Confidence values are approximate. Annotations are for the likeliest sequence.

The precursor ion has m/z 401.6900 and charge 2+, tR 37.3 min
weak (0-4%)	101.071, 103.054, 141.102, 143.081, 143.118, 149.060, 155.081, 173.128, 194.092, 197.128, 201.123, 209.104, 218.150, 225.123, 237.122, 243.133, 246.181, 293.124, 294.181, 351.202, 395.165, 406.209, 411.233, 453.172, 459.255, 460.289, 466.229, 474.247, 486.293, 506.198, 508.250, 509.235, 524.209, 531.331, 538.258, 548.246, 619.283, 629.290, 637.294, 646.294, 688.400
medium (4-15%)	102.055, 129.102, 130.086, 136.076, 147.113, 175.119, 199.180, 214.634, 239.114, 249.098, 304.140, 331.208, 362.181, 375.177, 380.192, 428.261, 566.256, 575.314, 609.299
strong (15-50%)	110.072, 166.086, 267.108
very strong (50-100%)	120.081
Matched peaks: 166.086 y(1)+ | 237.122 y(2)+ | 267.108 b(2)+ | 380.192 b(3)+ | 509.235 b(4)+ | 566.256 b(5)+ | 637.294 b(6)+ | 249.098 b(2)-H2O+ | 362.181 b(3)-H2O+ | 548.246 b(5)-H2O+ | 619.283 b(6)-H2O+ | 239.114 a(2)+ | 538.258 a(5)+ | 609.299 a(6)+ | 225.123 int(EI-H2O) | 243.133 int(EI) | 102.055 immonium E | 110.072 immonium H | 120.081 immonium F
Leading candidate: HEIEGAF
Estimated probability: 95%
Calculated monoisotopic mass: 801.3657 Da
Error: -0.3 ppm
Matched intensity: 60%
Bond coverage: 5 of 6
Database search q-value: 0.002
Cleavage: one end was not made by the enzyme

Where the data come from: Species: Drosophila melanogaster. Digestion: trypsin. Fragmentation was carried out by HCD, with Q Exactive as the instrument.